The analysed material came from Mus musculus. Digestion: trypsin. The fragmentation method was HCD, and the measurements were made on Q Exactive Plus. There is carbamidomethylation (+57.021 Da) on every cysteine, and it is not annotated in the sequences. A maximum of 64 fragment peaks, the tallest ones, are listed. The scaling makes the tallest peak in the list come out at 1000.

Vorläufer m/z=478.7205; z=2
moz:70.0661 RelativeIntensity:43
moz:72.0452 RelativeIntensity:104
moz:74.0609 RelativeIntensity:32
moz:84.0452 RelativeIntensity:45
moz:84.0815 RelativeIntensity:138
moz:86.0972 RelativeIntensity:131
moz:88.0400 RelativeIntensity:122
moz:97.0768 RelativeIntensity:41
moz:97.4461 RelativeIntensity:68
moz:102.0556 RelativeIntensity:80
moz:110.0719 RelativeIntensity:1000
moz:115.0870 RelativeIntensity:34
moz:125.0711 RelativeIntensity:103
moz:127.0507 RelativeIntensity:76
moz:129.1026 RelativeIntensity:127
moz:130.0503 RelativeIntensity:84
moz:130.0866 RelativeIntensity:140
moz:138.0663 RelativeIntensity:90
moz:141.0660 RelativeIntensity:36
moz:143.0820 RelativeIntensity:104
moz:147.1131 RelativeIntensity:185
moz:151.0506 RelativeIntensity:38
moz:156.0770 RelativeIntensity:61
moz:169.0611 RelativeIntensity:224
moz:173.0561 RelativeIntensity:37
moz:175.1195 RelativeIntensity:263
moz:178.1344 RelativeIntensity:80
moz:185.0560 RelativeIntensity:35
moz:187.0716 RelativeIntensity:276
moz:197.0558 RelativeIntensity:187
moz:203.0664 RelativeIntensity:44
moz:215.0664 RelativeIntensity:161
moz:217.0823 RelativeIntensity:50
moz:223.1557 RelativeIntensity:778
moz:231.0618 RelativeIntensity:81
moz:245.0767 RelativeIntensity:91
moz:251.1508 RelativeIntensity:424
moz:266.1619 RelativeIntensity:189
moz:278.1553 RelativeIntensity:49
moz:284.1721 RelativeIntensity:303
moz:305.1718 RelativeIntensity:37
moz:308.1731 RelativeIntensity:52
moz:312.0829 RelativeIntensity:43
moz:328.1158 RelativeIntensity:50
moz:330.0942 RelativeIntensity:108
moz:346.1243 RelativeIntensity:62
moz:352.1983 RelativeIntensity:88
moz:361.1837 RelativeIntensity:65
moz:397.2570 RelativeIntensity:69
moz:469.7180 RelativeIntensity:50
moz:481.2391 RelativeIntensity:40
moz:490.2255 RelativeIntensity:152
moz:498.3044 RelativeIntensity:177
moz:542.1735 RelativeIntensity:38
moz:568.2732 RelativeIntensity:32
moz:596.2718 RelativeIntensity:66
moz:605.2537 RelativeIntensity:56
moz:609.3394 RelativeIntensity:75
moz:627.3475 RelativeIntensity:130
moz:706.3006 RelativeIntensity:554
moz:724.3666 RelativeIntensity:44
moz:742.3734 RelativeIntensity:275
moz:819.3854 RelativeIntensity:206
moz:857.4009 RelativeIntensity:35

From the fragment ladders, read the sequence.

The 2+ precursor ion, m/z 478.7205, has neutral mass 955.426 Da.

y series, C-terminal end first, starting from the mass of water plus a proton (19.018):
y1 147.1131: +128.0953 = K
y2 284.1721: +137.0590 = H
y3 397.2570: +113.0849 = L/I
y4 498.3044: +101.0474 = T
y5 627.3475: +129.0431 = E
y6 742.3734: +115.0259 = D
y7 857.4009: +115.0275 = D
Between the last y ion and the whole peptide (MH+): 99.03 = G with the terminal +42.01

With a proton (1.007) as the starting point, the b ladder from the N-terminus reads:
b? 215.0664: +214.0591 = a gap, not read here
b? 330.0942: +115.0278 = D

The spectrum matches [+42.0106]-GDDETLHK, whose calculated mass is 955.425 Da. The mass differences alone cannot distinguish L from I.

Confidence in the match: very likely
Annotated peaks:
ion	m/z
a1	72.0452
imm T	74.0609
imm E-H2O	84.0452
imm K-NH3	84.0815
imm L/I	86.0972
imm D	88.0400
imm E	102.0556
imm H	110.0719
y1-H2O	129.1026
y1-NH3	130.0866
y1	147.1131
a2	187.0716
b2-H2O	197.0558
int. DD-CO	203.0664
b2	215.0664
int. DE-CO	217.0823
int. LH-CO	223.1557
int. DD	231.0618
int. DE	245.0767
int. LH	251.1508
y2-H2O	266.1619
y2	284.1721
y5-H2O^2+	305.1718
b3-H2O	312.0829
int. DET-H2O	328.1158
b3	330.0942
int. DET	346.1243
int. TLH	352.1983
y3	397.2570
p-H2O^2+	469.7180
int. ETLH	481.2391
y4	498.3044
b5-H2O	542.1735
y5-H2O	609.3394
y5	627.3475
y6-H2O	724.3666
y6	742.3734
y7	857.4009